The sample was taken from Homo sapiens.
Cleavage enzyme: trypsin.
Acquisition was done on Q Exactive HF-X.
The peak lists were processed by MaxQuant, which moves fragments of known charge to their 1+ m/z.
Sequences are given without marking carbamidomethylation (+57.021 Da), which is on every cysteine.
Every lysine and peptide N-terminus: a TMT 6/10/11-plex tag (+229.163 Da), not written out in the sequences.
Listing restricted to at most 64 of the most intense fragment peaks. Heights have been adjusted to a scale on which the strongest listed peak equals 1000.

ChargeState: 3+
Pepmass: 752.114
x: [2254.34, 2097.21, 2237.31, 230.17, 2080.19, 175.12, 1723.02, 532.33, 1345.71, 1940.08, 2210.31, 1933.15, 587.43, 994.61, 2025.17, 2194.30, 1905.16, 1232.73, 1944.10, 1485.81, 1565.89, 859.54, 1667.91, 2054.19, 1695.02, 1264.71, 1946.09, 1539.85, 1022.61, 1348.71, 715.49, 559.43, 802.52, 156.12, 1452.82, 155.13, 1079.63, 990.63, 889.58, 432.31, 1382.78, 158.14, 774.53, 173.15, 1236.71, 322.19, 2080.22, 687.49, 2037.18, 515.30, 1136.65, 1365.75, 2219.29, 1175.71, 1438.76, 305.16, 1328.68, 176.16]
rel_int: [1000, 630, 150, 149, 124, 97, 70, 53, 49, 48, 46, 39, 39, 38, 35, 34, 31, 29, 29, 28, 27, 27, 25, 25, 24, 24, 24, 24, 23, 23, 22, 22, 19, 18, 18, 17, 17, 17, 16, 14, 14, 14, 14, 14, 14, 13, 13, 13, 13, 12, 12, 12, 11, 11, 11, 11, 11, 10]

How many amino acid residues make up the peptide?
Residue count: 14.

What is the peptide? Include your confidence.
KQSGYGGQTKPIFR, probability 99%

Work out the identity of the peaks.
2254.34 prec; 230.17 cleaved tag; 175.12 y1; 1723.02 b10; 532.33 y4; 1933.15 b12; 587.43 b1; 994.61 a5; 1905.16 a12; 1232.73 y9; 859.54 b4; 1667.91 y13; 1695.02 a10; 1264.71 b8; 1539.85 y12; 1022.61 b5; 715.49 b2; 559.43 a1; 802.52 b3; 1452.82 y11; 1079.63 b6; 990.63 y6; 889.58 y5; 774.53 a3; 1236.71 a8; 322.19 y2; 2080.22 b13; 687.49 a2; 515.30 y4-NH3; 1136.65 b7; 1365.75 b9; 1175.71 y8; 305.16 y2-NH3

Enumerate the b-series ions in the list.
b1, b2, b3, b4, b5, b6, b7, b8, b9, b10, b12 and b13.

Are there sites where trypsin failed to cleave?
1 missed, following K1.